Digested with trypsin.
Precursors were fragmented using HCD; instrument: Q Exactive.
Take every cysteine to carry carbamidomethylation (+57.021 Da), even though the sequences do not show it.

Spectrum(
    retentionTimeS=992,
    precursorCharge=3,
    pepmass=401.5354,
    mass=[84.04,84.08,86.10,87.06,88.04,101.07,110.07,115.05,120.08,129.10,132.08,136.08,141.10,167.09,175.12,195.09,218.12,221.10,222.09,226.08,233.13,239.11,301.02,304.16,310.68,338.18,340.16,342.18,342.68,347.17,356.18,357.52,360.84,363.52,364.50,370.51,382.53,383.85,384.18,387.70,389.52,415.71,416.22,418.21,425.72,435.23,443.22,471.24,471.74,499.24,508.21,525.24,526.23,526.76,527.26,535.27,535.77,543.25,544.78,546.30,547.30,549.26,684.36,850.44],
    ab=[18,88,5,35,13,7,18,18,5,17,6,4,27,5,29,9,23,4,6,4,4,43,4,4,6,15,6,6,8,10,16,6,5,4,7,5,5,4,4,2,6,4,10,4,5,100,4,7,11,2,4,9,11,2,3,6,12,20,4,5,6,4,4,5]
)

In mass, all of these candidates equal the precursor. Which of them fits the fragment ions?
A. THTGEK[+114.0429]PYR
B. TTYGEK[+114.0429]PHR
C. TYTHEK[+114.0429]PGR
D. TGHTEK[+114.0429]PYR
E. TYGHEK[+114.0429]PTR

A
b and y ion matches: 7 for A, 1 for B, 1 for C, 5 for D and 1 for E.

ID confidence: 99%
Annotation: 84.04 Imm-E-H2O | 110.07 Imm-H | 136.08 Imm-Y | 175.12 y1 | 218.12 y3²⁺ | 221.10 b2-H2O | 239.11 b2 | 338.18 y2 | 340.16 b3 | 418.21 y3-NH3 | 435.23 y3 | 508.21 b5-H2O | 526.23 b5